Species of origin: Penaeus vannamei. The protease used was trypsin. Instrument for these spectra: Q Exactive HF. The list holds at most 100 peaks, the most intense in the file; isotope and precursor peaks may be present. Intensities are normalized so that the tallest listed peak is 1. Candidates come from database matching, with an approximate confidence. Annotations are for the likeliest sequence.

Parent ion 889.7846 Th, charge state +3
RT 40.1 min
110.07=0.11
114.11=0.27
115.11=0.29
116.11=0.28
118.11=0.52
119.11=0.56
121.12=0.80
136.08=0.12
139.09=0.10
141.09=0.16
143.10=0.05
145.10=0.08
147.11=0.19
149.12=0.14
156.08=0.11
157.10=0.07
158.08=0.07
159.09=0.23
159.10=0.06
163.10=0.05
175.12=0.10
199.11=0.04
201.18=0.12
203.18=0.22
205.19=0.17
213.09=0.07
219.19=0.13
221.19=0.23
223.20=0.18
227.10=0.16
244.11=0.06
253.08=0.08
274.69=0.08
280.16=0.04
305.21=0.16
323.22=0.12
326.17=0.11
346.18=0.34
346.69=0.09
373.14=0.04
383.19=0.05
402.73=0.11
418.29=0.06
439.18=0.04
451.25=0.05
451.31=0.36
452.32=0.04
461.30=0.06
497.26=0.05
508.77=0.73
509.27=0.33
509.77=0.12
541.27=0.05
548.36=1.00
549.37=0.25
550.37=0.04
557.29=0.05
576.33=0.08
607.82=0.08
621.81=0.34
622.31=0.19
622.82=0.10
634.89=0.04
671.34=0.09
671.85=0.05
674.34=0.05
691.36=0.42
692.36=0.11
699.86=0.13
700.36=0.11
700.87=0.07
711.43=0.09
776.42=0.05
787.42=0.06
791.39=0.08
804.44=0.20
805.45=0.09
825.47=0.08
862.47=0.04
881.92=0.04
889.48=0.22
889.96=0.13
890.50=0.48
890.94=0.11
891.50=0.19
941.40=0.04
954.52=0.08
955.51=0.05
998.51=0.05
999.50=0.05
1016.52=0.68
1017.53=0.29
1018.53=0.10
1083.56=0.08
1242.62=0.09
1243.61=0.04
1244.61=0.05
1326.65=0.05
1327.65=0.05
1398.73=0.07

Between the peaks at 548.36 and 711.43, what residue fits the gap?
Observed difference: 163.07. Matching residue: tyrosine (Y). Residue mass: 163.06.

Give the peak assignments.
y1 +K[iTRAQ8plex]: 451.31
y2 +P: 548.36
y2^2+: 274.69
y3 +Y: 711.43
y4 +N: 825.47
y5 +E: 954.52
y6 +E: 1083.56
y8 +GW: 1326.65
b1 +[iTRAQ8plex]-R: 461.30
b2 +D: 576.33
b3 +D: 691.36
b3^2+: 346.18
b4 +I: 804.44
b4^2+: 402.73
b5^2+ +P: 451.25
b6 +D: 1016.52
b6^2+: 508.77
b7^2+ +P: 557.29
b8 +E: 1242.62
b8^2+: 621.81
b9^2+ +V: 671.34
b10 +G: 1398.73
b10^2+: 699.86
b2-NH3^2+: 280.16
b3-NH3: 674.34
b4-NH3: 787.42
b6-H2O: 998.51
b6-NH3: 999.50
VG internal: 157.10
PE-CO internal: 199.11
PD internal: 213.09
PE internal: 227.10
GW internal: 244.11
DIP internal: 326.17
PEVG internal: 383.19
PDPE internal: 439.18
imm Y: 136.08
imm W: 159.09
tag reporter: 114.11
tag reporter: 115.11
tag reporter: 116.11
tag reporter: 118.11
tag reporter: 119.11
tag reporter: 121.12
b3^2+ isotope: 346.69
y1 isotope: 452.32
b6^2+ isotope: 509.27
b6^2+ 2nd isotope: 509.77
y2 isotope: 549.37
b8^2+ isotope: 622.31
b8^2+ 2nd isotope: 622.82
b9^2+ isotope: 671.85
b3 isotope: 692.36
b10^2+ isotope: 700.36
b10^2+ 2nd isotope: 700.87
b4 isotope: 805.45
b6 isotope: 1017.53
b6 2nd isotope: 1018.53
y8 isotope: 1327.65

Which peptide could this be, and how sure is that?
[iTRAQ8plex]-RDDIPDPEVGWEENYPK[iTRAQ8plex]
Match probability: 0.99
Other contenders: none close